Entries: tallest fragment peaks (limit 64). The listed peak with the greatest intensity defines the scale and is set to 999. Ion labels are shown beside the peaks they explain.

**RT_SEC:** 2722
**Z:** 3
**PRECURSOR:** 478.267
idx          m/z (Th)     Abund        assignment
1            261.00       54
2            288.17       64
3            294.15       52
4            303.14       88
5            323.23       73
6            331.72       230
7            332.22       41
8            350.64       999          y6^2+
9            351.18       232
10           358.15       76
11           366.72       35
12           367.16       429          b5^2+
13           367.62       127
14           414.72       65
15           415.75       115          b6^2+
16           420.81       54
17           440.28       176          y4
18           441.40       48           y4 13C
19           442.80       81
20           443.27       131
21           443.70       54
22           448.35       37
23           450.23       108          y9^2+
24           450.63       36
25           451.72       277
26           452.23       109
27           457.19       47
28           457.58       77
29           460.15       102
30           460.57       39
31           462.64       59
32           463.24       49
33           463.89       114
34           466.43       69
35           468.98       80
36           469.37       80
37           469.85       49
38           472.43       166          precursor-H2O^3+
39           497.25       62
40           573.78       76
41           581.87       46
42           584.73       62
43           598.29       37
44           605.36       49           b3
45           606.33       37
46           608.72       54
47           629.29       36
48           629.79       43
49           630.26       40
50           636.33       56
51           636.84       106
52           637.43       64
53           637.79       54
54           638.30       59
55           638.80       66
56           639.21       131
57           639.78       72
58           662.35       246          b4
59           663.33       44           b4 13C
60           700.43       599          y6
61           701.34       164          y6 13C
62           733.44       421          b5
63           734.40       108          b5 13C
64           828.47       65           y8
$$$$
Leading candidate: [TMTpro]-QTAGAPYPAPR
Chance of being right: 99%
Modified residues: a TMTpro tag on the N-terminus; Formula: C58[13C]7H102N16[15N]2O18; Monoisotopic mass: 1431.7795 Da; Explained intensity: 50%; Cleavages seen: 6 of 10; Source protein: Enoyl-CoA hydratase [isoleucine degradation] (KY5_7098, A0A291QKS7)

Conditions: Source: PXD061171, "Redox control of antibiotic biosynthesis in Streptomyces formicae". organism=Streptomyces formicae. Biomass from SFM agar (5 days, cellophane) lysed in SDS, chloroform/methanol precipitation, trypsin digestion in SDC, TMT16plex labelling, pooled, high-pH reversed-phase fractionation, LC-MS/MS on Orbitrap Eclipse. Recorded for this sample: material: whole-cell biomass; medium: SFM agar; time: 5 days growth. Enzyme used for proteolysis: trypsin. Mass spectrometer Orbitrap Eclipse, fragmentation CID. Fragment masses are of low resolution, good to about 0.5 m/z.